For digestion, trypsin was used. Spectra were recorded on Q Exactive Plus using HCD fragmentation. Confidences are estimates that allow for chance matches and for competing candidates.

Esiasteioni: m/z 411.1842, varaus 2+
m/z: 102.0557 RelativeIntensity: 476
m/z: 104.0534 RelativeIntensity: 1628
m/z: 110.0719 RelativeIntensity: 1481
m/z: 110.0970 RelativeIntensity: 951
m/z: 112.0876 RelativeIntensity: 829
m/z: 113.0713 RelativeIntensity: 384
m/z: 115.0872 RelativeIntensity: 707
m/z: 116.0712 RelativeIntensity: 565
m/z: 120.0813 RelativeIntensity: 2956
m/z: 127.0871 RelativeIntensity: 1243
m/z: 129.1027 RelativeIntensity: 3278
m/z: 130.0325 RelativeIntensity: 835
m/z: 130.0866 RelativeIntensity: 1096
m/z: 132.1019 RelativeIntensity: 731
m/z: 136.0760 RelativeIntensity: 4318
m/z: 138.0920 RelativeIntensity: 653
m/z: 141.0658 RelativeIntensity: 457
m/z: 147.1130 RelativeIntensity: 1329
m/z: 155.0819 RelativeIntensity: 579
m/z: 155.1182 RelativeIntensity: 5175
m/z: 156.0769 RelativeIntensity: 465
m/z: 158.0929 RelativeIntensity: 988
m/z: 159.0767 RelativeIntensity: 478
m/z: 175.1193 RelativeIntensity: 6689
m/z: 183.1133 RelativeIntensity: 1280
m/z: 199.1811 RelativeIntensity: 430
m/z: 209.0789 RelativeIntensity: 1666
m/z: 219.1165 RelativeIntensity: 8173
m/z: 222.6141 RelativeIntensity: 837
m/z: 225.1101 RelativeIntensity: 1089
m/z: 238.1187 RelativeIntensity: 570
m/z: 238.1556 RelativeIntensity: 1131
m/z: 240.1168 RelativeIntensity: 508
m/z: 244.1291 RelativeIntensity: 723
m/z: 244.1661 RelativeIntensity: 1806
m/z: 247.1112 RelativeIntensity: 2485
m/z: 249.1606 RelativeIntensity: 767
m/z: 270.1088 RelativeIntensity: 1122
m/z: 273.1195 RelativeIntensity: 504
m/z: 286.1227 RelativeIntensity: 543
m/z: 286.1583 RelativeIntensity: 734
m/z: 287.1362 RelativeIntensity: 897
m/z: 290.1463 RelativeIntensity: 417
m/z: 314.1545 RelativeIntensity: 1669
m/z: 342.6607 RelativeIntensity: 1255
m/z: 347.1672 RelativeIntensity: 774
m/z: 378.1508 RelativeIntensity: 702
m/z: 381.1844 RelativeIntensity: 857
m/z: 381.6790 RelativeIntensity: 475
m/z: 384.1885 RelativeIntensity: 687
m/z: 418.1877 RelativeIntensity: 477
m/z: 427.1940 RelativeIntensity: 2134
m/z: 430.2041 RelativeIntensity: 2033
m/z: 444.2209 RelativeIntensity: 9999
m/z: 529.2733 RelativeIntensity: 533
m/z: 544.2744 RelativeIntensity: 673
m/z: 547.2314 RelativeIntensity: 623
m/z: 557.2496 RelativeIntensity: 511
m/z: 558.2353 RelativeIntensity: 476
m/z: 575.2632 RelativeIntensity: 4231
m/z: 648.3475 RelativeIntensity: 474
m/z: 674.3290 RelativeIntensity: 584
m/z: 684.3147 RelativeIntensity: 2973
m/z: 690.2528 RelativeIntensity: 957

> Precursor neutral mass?
The calculation (m/z − 1.00728) × 2 returns 820.354 Da.

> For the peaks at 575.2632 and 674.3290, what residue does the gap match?
Spacing 99.0658 -> valine (V), residue mass 99.0684.

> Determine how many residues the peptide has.
Residue count: 7.

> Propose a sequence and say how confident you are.
M(+15.99)VMPGDR
Estimated confidence: 99%
Close rivals: none found

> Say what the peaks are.
104.05 = M immonium, 112.09 = R-NH3 immonium, 127.09 = int(PG-CO), 155.08 = int(PG), 158.09 = y1-NH3, 175.12 = y1, 183.11 = b2-CH4SO, 219.12 = a2, 222.61 = y4++, 247.11 = b2, 270.11 = int(PGD), 273.12 = y2-NH3, 286.12 = int(MPG), 290.15 = y2, 314.15 = b3-CH4SO, 347.17 = y3, 378.15 = b3, 427.19 = y4-NH3, 444.22 = y4, 557.25 = y5-H2O, 558.24 = y5-NH3, 575.26 = y5, 674.33 = y6

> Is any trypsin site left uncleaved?
Zero.